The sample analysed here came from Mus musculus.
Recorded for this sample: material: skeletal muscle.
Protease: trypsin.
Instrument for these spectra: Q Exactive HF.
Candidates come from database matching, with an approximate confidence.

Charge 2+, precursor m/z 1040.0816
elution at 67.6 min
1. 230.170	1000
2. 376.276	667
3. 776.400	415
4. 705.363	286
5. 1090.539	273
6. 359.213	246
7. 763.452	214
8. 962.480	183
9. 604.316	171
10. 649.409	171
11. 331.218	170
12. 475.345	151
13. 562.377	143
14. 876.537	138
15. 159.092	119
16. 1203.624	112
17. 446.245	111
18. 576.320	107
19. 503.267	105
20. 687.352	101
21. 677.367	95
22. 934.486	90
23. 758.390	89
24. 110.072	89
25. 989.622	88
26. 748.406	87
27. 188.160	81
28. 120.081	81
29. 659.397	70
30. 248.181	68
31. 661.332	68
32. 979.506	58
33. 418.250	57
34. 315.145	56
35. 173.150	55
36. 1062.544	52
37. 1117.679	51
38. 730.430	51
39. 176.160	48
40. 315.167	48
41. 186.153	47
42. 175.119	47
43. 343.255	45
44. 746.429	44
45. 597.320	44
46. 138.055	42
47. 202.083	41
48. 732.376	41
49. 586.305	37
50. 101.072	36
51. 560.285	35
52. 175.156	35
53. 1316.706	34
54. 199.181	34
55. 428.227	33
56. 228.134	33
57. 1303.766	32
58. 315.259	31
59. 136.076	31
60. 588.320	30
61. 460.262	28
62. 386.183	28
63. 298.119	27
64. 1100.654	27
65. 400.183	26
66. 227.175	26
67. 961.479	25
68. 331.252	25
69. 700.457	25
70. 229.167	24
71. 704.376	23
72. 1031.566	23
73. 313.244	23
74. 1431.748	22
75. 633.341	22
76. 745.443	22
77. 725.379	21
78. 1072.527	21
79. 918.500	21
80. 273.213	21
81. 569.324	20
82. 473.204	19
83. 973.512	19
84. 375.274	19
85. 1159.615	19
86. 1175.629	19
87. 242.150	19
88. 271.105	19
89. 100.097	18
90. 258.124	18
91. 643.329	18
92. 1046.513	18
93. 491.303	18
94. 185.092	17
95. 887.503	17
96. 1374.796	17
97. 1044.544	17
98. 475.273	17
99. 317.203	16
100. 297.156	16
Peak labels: 376.276 is y1 | 475.345 is y2 | 562.377 is y3 | 649.409 is y4 | 763.452 is y5 | 876.537 is y6 | 989.622 is y7 | 1117.679 is y8 | 1303.766 is y9 | 1374.796 is y10 | 359.213 is b1 | 446.245 is b2 | 503.267 is b3 | 604.316 is b4 | 705.363 is b5 | 776.400 is b6 | 962.480 is b7 | 1090.539 is b8 | 1203.624 is b9 | 1316.706 is b10 | 745.443 is y5-H2O | 746.429 is y5-NH3 | 1100.654 is y8-NH3 | 586.305 is b4-H2O | 687.352 is b5-H2O | 758.390 is b6-H2O | 1072.527 is b8-H2O | 331.218 is a1 | 418.250 is a2 | 475.273 is a3 | 576.320 is a4 | 677.367 is a5 | 748.406 is a6 | 934.486 is a7 | 1062.544 is a8 | 1175.629 is a9 | 1031.566 is p-NH3++ | 199.181 is internal LI-CO | 202.083 is internal NS | 227.175 is internal LI | 228.134 is internal IN | 242.150 is internal QL | 258.124 is internal AW | 297.156 is internal INS-H2O | 315.145 is internal WQ | 315.167 is internal INS | 386.183 is internal AWQ | 428.227 is internal WQL | 101.072 is Imm-Q | 159.092 is Imm-W | 230.170 is tag ion
Match: (+229.16)-ESGTTAWQLINSSVK(+229.16) [0.99]
Modifications: a TMT 6/10/11-plex tag on the N-terminus and a TMT 6/10/11-plex tag on K15
Molecular formula: C86[13C]8H153N21[15N]2O29
Theoretical neutral mass: 2078.1414 Da
Precursor mass error: +3.5 ppm
Explained intensity: 79%
Cleavages seen: 14 of 14
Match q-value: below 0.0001
Protein match: Titin (Ttn, A2ASS6)
Protein positions: 30571-30585
Observed mass: 2078.149 Da
Order taken from the database: none